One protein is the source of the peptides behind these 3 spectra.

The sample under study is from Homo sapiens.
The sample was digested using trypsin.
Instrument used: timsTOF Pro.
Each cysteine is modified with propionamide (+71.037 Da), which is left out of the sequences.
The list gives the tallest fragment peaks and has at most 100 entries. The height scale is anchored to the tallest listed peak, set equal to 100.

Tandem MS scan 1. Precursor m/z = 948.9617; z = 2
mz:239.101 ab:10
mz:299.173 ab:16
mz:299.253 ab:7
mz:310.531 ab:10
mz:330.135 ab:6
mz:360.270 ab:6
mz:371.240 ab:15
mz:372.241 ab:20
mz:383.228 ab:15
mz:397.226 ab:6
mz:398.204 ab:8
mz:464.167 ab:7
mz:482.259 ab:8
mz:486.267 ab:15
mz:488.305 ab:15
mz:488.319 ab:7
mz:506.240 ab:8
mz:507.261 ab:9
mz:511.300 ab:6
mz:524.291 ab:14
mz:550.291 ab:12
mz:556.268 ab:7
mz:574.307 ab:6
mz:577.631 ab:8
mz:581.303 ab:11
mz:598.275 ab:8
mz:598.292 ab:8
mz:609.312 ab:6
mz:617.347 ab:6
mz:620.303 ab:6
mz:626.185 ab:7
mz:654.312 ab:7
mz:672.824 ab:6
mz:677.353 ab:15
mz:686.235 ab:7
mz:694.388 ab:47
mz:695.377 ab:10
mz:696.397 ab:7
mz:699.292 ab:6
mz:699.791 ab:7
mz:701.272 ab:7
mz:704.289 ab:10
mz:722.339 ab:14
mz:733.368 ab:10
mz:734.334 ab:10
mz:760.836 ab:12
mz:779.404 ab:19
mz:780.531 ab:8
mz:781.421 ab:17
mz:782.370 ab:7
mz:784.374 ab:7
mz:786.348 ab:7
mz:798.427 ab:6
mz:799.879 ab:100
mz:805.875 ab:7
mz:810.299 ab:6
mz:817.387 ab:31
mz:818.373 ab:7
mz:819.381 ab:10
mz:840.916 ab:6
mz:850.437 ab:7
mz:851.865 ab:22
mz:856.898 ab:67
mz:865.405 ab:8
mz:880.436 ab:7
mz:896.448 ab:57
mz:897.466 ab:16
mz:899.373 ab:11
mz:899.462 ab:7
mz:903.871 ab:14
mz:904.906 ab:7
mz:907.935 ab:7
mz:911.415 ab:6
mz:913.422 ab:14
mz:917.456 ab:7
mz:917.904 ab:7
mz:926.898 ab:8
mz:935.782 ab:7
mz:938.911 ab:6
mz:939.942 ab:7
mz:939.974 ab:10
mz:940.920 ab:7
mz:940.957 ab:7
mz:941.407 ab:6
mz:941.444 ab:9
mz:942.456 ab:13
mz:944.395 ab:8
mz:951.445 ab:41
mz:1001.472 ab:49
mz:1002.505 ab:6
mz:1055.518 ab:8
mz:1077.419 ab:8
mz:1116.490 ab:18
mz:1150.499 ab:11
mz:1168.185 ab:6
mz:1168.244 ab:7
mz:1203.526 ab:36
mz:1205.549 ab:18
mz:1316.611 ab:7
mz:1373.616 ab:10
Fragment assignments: 299.173 [b3]; 371.240 [y3]; 486.267 [y4]; 507.261 [b5-NH3]; 556.268 [y5-NH3]; 581.303 [b6]; 694.388 [b7]; 781.421 [b8]; 799.879 [y15 2+]; 817.387 [y7]; 856.898 [y16 2+]; 896.448 [b9]; 1001.472 [y9]; 1116.490 [y10]; 1203.526 [y11]; 1316.611 [y12]
Best hit: AINPQGLSDPSPM[Oxidation]SDPVR (secure)

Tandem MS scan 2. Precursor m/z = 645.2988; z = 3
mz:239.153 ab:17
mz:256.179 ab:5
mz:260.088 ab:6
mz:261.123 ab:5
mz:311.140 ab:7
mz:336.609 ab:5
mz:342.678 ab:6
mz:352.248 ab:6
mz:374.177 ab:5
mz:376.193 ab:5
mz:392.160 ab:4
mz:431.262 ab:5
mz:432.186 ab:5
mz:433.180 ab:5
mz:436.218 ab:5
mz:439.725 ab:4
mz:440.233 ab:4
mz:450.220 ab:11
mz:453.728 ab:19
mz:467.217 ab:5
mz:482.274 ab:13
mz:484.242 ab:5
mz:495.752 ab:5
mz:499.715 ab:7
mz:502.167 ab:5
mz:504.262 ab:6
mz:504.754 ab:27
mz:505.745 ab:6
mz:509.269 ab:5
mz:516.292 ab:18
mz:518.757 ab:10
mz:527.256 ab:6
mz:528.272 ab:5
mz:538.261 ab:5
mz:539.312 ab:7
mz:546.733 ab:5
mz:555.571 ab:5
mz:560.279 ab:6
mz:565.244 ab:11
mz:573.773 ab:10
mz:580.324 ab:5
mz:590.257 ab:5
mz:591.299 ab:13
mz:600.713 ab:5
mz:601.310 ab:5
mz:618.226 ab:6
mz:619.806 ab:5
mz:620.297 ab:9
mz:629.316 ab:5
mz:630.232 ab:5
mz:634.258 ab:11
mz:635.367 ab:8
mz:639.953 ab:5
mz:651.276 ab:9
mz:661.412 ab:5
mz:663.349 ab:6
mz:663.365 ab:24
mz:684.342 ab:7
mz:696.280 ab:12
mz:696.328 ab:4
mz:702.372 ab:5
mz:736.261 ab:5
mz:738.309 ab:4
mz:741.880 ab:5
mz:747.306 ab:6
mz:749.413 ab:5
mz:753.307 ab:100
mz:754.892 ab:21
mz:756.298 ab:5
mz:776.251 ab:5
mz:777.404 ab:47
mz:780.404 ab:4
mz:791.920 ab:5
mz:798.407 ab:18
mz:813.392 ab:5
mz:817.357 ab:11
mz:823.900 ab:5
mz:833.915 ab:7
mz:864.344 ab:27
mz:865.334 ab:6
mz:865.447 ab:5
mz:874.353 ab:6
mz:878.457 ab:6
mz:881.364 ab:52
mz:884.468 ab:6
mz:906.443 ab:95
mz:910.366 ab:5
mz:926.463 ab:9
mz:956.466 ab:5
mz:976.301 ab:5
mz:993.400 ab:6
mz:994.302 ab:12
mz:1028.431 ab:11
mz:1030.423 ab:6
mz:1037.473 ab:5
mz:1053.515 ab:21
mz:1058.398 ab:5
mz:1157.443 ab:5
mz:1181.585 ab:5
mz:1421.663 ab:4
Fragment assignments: 239.153 [b2-NH3]; 256.179 [b2]; 261.123 [int PY]; 311.140 [int YF]; 432.186 [y8-H2O 2+]; 450.220 [y4]; 453.728 [b7 2+]; 516.292 [b4]; 518.757 [b8-NH3 2+]; 527.256 [b8 2+]; 565.244 [y5]; 591.299 [b9 2+]; 619.806 [b10 2+]; 635.367 [a5]; 651.276 [int PYFNE]; 663.365 [b5]; 696.280 [y6]; 749.413 [a6]; 753.307 [y7]; 777.404 [b6]; 864.344 [y8-NH3]; 878.457 [a7]; 881.364 [y8]; 906.443 [b7]; 1028.431 [y9]; 1053.515 [b8]; 1181.585 [b9]
Best hit: VRPYFNEFQGMDSESK (secure)

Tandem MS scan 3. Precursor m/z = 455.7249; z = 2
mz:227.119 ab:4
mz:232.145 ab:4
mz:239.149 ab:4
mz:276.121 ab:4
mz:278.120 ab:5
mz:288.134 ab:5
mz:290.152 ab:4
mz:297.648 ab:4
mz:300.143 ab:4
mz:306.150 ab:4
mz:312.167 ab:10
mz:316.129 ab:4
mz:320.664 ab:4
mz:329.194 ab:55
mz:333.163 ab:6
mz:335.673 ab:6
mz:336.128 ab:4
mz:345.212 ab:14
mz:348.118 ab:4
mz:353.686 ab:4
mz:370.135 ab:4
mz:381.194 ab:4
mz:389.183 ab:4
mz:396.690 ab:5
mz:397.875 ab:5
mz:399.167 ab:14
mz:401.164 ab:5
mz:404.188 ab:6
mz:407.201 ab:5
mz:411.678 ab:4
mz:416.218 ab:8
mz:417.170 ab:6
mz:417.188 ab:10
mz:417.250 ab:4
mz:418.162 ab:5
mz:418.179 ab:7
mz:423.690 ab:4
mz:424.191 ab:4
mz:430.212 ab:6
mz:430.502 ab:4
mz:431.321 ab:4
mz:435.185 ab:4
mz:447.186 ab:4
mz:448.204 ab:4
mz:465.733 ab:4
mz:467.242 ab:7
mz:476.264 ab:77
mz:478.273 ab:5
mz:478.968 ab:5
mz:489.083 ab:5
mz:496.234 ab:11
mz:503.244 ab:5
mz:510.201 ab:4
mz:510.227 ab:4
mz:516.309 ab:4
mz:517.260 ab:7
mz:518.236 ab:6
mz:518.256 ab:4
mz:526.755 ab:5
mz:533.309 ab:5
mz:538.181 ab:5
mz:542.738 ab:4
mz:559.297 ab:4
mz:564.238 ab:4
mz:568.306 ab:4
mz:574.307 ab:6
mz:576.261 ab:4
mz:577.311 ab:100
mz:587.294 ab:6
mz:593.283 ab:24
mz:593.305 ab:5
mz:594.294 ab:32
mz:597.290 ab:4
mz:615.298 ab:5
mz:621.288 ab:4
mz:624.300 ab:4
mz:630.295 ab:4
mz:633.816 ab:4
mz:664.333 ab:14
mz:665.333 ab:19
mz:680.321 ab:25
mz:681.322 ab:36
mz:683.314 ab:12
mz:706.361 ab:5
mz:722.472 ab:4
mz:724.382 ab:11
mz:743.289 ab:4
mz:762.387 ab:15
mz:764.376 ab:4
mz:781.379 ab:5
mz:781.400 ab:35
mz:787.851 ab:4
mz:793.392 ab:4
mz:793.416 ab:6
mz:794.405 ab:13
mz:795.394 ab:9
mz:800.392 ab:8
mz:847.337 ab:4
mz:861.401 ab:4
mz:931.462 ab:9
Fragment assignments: 312.167 [y3-NH3]; 316.129 [b3-H2O]; 329.194 [y3]; 353.686 [y6-H2O 2+]; 435.185 [b4]; 476.264 [y4]; 559.297 [y5-H2O]; 577.311 [y5]; 724.382 [y6]; 764.376 [y7-NH3]; 781.400 [y7]
Best hit: EGFTFPGR (secure)

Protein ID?
Roundabout homolog 2 (ROBO2, Q9HCK4).

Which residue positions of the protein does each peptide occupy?
EGFTFPGR (454-461), AINPQGLSDPSPMSDPVR (597-614), VRPYFNEFQGMDSESK (712-727).

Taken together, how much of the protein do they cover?
Together they cover 42 out of 1378 residues (3%).